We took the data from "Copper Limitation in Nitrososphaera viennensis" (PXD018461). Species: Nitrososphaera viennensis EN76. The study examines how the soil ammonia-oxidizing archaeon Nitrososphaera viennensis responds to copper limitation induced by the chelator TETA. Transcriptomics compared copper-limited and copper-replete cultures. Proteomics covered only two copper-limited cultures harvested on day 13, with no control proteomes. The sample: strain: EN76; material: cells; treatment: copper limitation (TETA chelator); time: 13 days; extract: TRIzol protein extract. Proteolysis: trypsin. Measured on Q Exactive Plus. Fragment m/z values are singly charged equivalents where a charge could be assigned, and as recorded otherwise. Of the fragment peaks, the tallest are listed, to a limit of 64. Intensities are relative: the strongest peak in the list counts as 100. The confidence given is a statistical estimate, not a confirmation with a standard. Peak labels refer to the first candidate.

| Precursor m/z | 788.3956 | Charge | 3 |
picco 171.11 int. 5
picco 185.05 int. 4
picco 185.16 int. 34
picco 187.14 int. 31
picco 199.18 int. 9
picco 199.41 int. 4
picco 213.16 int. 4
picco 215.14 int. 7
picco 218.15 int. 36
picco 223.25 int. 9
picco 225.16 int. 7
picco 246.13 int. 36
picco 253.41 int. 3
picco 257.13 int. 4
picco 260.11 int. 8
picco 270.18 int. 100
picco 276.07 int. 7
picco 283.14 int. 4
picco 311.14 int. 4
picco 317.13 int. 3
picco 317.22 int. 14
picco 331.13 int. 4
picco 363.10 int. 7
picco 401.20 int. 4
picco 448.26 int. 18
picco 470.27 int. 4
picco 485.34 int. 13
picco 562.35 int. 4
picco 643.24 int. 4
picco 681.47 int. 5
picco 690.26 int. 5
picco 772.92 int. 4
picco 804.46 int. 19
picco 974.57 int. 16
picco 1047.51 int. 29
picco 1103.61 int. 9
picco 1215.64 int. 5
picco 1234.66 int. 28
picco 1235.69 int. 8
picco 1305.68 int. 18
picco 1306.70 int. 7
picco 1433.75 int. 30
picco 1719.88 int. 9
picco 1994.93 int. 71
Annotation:
- b3, 270.18
- y18, 1994.93
- y2, 218.15
- internal-VI-CO, 185.16
- y13, 1433.75
- y19++, 1047.51
- y11, 1234.66
- y7, 804.46
- y4, 448.26
- y12, 1305.68
- y9, 974.57
- y3, 317.22
- y16, 1719.88
- y10, 1103.61
- internal-VC[+57.0215], 260.11
- internal-C[+57.0215]D, 276.07
- internal-C[+57.0215]DS, 363.10
- internal-AV, 171.11
- internal-QQ, 257.13
- internal-VI, 213.16
Plausible peptides:
1. GVIVC[+57.0215]DSAQQAMEAVDKIMVAK, 98%
PTMs: carbamidomethylation on C5
Elemental formula: C99H171N27O33S3
Calculated mass: 2362.1695 Da
Mass error: -1.9 ppm
Protein: Phosphoribosylamine--glycine ligase (purD, A0A060HHQ0)
Location: 199-220
Precursor neutral mass: 2362.165 Da
Stretches of unproven order: G1-I3, C5-D6, S7-Q9, A14-V15, D16-I18, A21-K22